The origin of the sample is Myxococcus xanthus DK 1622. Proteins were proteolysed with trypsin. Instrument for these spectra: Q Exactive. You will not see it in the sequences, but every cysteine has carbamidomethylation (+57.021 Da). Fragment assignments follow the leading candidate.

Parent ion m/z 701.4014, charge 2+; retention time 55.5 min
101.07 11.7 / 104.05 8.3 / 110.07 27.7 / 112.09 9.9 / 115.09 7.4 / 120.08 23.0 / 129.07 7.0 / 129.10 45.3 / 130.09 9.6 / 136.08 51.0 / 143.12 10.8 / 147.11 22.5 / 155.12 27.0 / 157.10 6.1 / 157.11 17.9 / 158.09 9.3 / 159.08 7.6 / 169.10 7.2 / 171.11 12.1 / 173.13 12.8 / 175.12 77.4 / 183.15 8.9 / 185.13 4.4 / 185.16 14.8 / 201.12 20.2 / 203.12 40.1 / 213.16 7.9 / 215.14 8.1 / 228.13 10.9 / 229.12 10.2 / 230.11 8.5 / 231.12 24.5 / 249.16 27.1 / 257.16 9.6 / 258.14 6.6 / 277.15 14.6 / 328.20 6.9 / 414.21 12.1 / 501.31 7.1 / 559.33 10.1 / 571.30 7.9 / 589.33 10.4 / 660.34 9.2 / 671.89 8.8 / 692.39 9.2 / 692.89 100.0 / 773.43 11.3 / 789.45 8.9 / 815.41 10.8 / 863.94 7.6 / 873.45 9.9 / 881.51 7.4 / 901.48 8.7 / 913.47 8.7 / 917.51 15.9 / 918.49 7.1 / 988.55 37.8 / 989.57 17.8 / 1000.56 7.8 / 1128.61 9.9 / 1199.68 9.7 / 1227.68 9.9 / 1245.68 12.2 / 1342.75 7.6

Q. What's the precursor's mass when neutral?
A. That works out to 1400.788 Da: (m/z − 1.00728) × 2.

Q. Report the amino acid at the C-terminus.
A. That is arginine (R).

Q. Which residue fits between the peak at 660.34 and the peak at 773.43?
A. The two peaks differ by 113.09; this matches leucine or isoleucine (L/I), residue mass 113.08.

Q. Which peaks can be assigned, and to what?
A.
* 692.89 = p-17^2
* 175.12 = y1
* 120.08 = imm. F
* 157.11 = y1-18
* 1245.68 = y12
* 414.21 = b4
* 101.07 = imm. Q
* 773.43 = b7
* 228.13 = internal-VGA
* 559.33 = y10^2
* 1128.61 = b11
* 112.09 = imm. R-17
* 1227.68 = b12
* 1199.68 = a12
* 257.16 = y2-17
* 158.09 = y1-17
* 692.39 = p-18^2
* 660.34 = b6
* 901.48 = b8
* 1000.56 = b9
* 501.31 = y5
* 328.20 = y3-17

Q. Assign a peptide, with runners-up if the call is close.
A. RGAEFVIQVGAVR [high]

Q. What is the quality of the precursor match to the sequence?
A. The m/z calculates to 701.4017, so the error is -0.4 ppm.